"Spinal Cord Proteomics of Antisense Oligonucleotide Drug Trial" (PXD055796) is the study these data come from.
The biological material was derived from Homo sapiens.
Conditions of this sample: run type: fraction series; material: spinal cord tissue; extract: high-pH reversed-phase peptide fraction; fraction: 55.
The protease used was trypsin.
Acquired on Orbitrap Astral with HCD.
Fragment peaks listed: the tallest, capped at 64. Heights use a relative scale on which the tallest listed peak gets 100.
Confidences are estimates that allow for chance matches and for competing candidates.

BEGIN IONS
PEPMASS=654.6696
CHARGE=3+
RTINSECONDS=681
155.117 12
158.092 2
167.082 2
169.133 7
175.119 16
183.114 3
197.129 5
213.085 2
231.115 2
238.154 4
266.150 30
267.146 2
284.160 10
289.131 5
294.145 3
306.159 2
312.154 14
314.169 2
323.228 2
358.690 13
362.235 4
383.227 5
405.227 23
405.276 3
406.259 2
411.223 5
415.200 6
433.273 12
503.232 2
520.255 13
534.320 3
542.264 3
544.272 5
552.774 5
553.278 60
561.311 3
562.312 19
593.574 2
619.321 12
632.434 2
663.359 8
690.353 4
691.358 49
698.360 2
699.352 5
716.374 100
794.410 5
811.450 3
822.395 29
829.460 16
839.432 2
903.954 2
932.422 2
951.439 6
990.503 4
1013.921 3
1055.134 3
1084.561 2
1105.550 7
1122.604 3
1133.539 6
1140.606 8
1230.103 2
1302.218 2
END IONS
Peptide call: [+304.2071]-GAEEMET[-18.0106]VIPVDVMR [good, 85%]
PTMs: a TMTpro tag on the N-terminus and dehydration on T7
Calculated mass: 1960.9923 Da
Mass error: -2.7 ppm
Share of listed intensity explained: 72%
Backbone bonds with an ion: 13 of 14
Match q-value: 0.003
Taxon: Homo sapiens
Residues the ladder does not order: T7-V8
Fragment ions:
T[-18.0106]V-CO internal: 155.117
y(1)-NH3: 158.092
PV-CO internal: 169.133
y(1): 175.119
T[-18.0106]V internal: 183.114
PV internal: 197.129
ET[-18.0106] internal: 213.085
VM internal: 231.115
y(2)-NH3: 289.131
ET[-18.0106]V-H2O internal: 294.145
y(2): 306.159
ET[-18.0106]V internal: 312.154
VDV internal: 314.169
y(6)++: 358.690
b(1): 362.235
y(3): 405.227
a(2): 405.276
PVDV internal: 411.223
b(2): 433.273
y(4)-NH3: 503.232
y(4): 520.255
a(3): 534.320
PVDVM internal: 542.264
b(3): 562.312
y(5): 619.321
a(4): 663.359
b(4): 691.358
y(6)-H2O: 698.360
y(6)-NH3: 699.352
y(6): 716.374
y(7)-H2O: 811.450
b(5): 822.395
y(7): 829.460
b(6): 951.439
a(8): 1105.550
y(10)-H2O: 1122.604
b(8): 1133.539
y(10): 1140.606